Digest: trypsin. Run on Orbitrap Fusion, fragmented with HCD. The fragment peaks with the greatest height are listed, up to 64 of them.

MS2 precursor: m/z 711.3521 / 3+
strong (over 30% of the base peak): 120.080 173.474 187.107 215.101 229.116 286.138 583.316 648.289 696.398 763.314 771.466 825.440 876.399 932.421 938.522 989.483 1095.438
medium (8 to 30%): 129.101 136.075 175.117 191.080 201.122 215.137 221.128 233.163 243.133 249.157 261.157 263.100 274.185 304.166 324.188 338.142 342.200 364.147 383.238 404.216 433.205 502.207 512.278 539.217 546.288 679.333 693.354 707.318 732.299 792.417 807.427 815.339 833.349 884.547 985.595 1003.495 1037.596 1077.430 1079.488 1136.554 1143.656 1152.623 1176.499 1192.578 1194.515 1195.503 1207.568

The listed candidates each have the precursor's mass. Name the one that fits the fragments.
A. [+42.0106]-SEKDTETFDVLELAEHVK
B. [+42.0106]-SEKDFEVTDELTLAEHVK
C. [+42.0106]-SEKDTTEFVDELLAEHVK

Choose A, [+42.0106]-SEKDTETFDVLELAEHVK.

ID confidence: very high, 99%
Ion assignments: 1095.44 -> b9 | 825.44 -> y7 | 938.52 -> y8 | 120.08 -> immonium F | 696.40 -> y6 | 583.32 -> y5 | 732.30 -> b6 | 383.24 -> y3 | 815.34 -> b7-18 | 1194.52 -> b10 | 833.35 -> b7 | 1152.62 -> y10 | 512.28 -> y4 | 342.20 -> internal VLE | 129.10 -> y1-18 | 404.22 -> y7-18^2 | 364.15 -> internal TFD | 338.14 -> internal AEH | 807.43 -> y7-18 | 1077.43 -> b9-18 | 539.22 -> b9-18^2 | 1176.50 -> b10-18 | 324.19 -> internal VLE-18 | 1037.60 -> y9 | 502.21 -> b4